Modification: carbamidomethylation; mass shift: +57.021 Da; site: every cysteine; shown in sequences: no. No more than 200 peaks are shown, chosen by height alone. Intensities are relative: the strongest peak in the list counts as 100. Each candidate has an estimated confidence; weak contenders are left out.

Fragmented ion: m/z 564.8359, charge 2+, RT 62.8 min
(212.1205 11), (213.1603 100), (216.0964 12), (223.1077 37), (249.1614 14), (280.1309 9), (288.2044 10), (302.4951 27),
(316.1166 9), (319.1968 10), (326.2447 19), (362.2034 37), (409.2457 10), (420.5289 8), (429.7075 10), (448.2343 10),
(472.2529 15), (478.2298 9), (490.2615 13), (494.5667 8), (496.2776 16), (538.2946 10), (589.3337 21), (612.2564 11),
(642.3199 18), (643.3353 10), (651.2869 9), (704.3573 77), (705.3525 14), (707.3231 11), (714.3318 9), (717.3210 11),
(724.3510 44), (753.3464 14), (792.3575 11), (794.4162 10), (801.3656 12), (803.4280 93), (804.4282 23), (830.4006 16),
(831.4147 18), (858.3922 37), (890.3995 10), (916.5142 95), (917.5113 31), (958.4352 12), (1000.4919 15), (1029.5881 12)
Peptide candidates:
* VLIVDVQSQK [0.99]
Molecular formula: C50H89N13O16; Precursor mass error: +2.0 ppm; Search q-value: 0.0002; Protein's organism: Homo sapiens; Measured neutral mass: 1127.657 Da; Stretches of unproven order: S8-K10
Identified fragments:
y3 +SQK: 362.2034
y4 +Q: 490.2615
y5 +V: 589.3337
y6 +D: 704.3573
y7 +V: 803.4280
y8 +I: 916.5142
y9 +L: 1029.5881
b2 +VL: 213.1603
b3 +I: 326.2447
y4-18: 472.2529
int(QS): 216.0964
y7 M+1: 804.4282
y8 M+1: 917.5113

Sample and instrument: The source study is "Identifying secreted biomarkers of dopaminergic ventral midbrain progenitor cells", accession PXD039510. The sample was sourced from Homo sapiens. Sample conditions: method: label-free LC-MS/MS, Q Exactive HF-X. The sample was digested using trypsin. Peptide fragmentation: HCD.